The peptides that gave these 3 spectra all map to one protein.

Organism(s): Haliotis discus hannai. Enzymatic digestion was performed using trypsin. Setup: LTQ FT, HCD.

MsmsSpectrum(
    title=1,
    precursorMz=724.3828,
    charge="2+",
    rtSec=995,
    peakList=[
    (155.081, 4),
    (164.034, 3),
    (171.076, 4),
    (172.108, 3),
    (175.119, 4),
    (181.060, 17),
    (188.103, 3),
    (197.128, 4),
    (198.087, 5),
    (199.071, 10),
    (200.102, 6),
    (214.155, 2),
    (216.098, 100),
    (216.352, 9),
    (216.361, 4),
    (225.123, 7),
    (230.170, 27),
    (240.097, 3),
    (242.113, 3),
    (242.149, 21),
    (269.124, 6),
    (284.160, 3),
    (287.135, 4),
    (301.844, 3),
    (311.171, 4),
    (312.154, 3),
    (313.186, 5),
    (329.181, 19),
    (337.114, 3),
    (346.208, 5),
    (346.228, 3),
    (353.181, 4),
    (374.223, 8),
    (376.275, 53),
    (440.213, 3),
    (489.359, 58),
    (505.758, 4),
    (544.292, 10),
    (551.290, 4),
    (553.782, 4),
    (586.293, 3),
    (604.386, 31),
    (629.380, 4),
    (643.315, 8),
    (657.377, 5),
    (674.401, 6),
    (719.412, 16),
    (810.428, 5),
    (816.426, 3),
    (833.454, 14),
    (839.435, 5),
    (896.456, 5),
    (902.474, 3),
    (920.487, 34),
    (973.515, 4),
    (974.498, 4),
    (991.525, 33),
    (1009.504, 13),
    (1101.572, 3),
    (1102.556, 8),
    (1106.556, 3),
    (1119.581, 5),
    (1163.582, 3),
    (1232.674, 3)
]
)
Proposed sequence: SQLQASNDDLK[+229.1629]
Posterior probability: 99%
Runners-up: none found
Ions assigned: b2 (216.098), y2 (489.359), y1 (376.275), y6 (920.487), y7 (991.525), y3 (604.386), whole tag (230.170), internal QL (242.149), b3 (329.181), y4 (719.412), y5 (833.454), b2-NH3 (199.071), y8-NH3 (1102.556), internal QA (200.102), internal QAS-H2O (269.124), b2-H2O (198.087), internal LQA (313.186), y8 (1119.581), b3-H2O (311.171), y7-H2O (973.515), y8-H2O^2 (551.290), internal QAS (287.135), y7-NH3 (974.498), a2 (188.103), y5-NH3 (816.426), b3-NH3 (312.154), y6-H2O (902.474), internal QA-CO (172.108), y9 (1232.674), b4-NH3 (440.213), y8-H2O (1101.572), internal QL-CO (214.155)

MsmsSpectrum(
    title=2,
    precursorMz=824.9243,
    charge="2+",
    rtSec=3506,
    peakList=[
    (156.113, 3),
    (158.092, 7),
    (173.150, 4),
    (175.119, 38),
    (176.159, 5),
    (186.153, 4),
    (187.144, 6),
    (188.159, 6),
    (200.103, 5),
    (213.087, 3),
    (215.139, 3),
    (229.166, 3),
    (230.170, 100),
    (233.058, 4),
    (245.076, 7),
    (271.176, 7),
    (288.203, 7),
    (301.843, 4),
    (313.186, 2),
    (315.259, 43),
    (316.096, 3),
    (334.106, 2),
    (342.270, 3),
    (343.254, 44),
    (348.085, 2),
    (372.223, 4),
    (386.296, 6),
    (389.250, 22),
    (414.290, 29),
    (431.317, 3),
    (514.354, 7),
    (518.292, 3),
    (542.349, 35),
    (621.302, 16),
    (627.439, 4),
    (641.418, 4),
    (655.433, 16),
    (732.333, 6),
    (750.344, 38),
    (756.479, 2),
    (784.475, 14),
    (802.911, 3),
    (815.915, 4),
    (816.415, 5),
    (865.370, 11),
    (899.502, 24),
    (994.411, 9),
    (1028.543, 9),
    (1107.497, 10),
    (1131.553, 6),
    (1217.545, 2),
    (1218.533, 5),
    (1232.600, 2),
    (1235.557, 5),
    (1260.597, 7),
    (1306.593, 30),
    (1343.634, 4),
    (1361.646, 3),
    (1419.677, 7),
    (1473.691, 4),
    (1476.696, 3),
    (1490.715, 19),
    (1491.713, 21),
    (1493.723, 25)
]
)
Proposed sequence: [+229.1629]-IAQLEDECETLR
Posterior probability: 99%
Runners-up: none found
Ions assigned: whole tag (230.170), b1 (343.254), a1 (315.259), y6 (750.344), y1 (175.119), b3 (542.349), y11 (1306.593), b2 (414.290), b6 (899.502), y3 (389.250), y5 (621.302), b4 (655.433), b5 (784.475), y7 (865.370), y9 (1107.497), b7 (1028.543), y8 (994.411), b9 (1260.597), y1-NH3 (158.092), a3 (514.354), y2 (288.203), y2-NH3 (271.176), internal ED (245.076), internal TL-CO (187.144), y6-H2O (732.333), b8 (1131.553), a2 (386.296), y10 (1235.557), y10-NH3 (1218.533), p-NH3^2 (816.415), internal AQ (200.103), b10-H2O (1343.634), internal EC (233.058), y3-NH3 (372.223), a4 (627.439), p-H2O^2 (815.915), internal TL (215.139), y4 (518.292), internal CET-H2O (316.096), b10 (1361.646), internal DEC (348.085), a5 (756.479), a9 (1232.600), internal AQL (313.186), y10-H2O (1217.545), internal CET (334.106)

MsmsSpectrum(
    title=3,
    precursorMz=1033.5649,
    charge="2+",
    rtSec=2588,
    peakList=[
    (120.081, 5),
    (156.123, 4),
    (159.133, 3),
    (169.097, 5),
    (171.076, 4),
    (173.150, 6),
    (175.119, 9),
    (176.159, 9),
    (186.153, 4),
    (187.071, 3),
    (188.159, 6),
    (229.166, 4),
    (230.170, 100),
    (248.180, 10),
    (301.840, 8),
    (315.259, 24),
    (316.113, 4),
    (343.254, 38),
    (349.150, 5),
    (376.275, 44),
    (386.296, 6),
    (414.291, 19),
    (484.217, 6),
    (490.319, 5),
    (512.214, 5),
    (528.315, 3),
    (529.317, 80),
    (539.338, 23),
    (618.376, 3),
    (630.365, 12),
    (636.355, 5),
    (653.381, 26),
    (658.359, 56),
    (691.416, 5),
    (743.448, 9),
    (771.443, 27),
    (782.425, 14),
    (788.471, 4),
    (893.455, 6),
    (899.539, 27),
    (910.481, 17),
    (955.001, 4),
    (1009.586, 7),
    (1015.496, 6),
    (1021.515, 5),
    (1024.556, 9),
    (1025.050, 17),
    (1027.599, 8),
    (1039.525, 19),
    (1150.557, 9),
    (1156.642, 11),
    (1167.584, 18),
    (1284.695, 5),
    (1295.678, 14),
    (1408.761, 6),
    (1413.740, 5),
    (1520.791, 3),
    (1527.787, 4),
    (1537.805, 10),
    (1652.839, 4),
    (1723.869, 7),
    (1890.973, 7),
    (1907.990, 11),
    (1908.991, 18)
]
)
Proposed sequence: LADELK[+229.1629]QEQENYK[+229.1629]
Posterior probability: 99%
Runners-up: none found
Ions assigned: whole tag (230.170), y1 (376.275), b6 (899.539), y3 (653.381), y2 (539.338), y6 (1039.525), y7 (1167.584), p-NH3^2 (1025.050), y5 (910.481), y4 (782.425), b8 (1156.642), y7-NH3 (1150.557), p-H2O^2 (1024.556), b7 (1027.599), b7-H2O (1009.586), y5-NH3 (893.455), b10 (1413.740), b9 (1284.695), y3-NH3 (636.355), y6-H2O (1021.515), internal ADE (316.113), b11 (1527.787)

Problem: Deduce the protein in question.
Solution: Paramyosin (A0A286QYA2).

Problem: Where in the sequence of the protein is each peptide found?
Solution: SQLQASNDDLK (228-238), IAQLEDECETLR (319-330), LADELKQEQENYK (688-700).

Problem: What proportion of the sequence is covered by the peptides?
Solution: Coverage: 36 of 860 residues, 4%.